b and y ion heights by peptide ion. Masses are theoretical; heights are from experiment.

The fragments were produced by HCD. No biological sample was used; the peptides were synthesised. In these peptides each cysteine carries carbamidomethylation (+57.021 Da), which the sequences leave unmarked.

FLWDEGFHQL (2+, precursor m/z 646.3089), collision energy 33
132.102	0.04 y1
260.160	0.10 y2
261.160	0.33 b2
397.219	0.61 y3
447.239	0.02 b3
516.233	0.04 y8^2
544.288	0.05 y4
562.266	0.03 b4
601.309	0.28 y5
730.352	0.36 y6
845.379	0.72 y7
1031.458	1.00 y8
1032.457	0.37 b8
1144.542	0.11 y9

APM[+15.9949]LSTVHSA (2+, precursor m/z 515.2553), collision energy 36
169.097	0.22 b2
177.087	0.23 y2
314.146	1.00 y3
316.133	0.16 b3
413.214	0.13 y4
429.217	0.06 b4
470.731	0.23 b9^2
479.737	0.55 y9^2
514.262	0.14 y5
516.249	0.04 b5
601.294	0.46 y6
714.378	0.41 y7
861.413	0.33 y8
958.466	0.03 y9

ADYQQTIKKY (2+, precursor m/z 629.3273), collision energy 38
182.081	0.18 y1
187.071	0.31 b2
310.176	1.00 y2
350.135	0.24 b3
438.271	0.69 y3
454.764	0.05 y7^2
478.193	0.12 b4
536.295	0.07 y8^2
551.355	0.11 y4
593.809	0.03 y9^2
606.252	0.04 b5
652.403	0.19 y5
707.299	0.04 b6
780.461	0.15 y6
908.520	0.10 y7
1071.583	0.05 y8
1186.610	0.02 y9

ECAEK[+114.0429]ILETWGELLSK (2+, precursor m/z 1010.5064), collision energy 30
147.113	0.08 y1
234.145	0.37 y2
290.081	0.13 b2
347.229	0.20 y3
361.118	0.08 b3
460.313	0.19 y4
490.160	0.12 b4
589.356	0.12 y5
646.377	0.37 y6
732.298	0.23 b5
832.456	0.31 y7
845.382	0.22 b6
933.504	0.61 y8
958.466	0.18 b7
1062.547	0.53 y9
1175.631	1.00 y10
1288.715	0.52 y11
1530.853	0.17 y12

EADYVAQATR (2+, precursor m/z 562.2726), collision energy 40
175.119	0.22 y1
201.087	0.05 b2
276.167	0.06 y2
316.114	0.12 b3
347.204	0.13 y3
475.262	0.18 y4
479.177	0.01 b4
546.299	1.00 y5
645.368	0.51 y6
808.431	0.20 y7
923.458	0.19 y8
994.495	0.02 y9

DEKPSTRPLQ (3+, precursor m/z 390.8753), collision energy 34
147.076	1.00 y1
245.077	0.29 b2
260.160	0.10 y2
357.213	0.14 y3
373.172	0.07 b3
399.727	0.14 y7^2
407.706	0.71 b7^2
456.233	0.38 b8^2
463.775	0.10 y8^2
470.225	0.07 b4
512.775	0.21 b9^2
513.314	0.14 y4
614.362	0.19 y5
701.394	0.21 y6
798.447	0.36 y7
814.405	0.07 b7

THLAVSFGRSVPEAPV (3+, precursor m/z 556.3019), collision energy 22
215.139	1.00 y2
239.114	0.08 b2
286.176	0.07 y3
352.198	0.06 b3
423.235	0.04 b4
485.267	0.02 b9^2
512.271	0.04 y5
522.303	0.04 b5
528.783	0.03 b10^2
578.317	0.16 b11^2
609.336	0.01 b6
626.844	0.02 b12^2
691.365	0.33 b13^2
726.883	0.92 b14^2
1155.627	0.13 b11

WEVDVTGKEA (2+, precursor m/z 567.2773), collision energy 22
219.098	0.07 y2
316.129	0.86 b2
404.214	0.18 y4
415.198	0.26 b3
505.262	0.40 y5
522.753	0.26 b9^2
530.225	0.10 b4
604.330	0.13 y6
629.293	0.11 b5
719.357	0.46 y7
730.341	0.06 b6
818.425	1.00 y8
915.457	0.35 b8
947.468	0.18 y9
1044.500	0.03 b9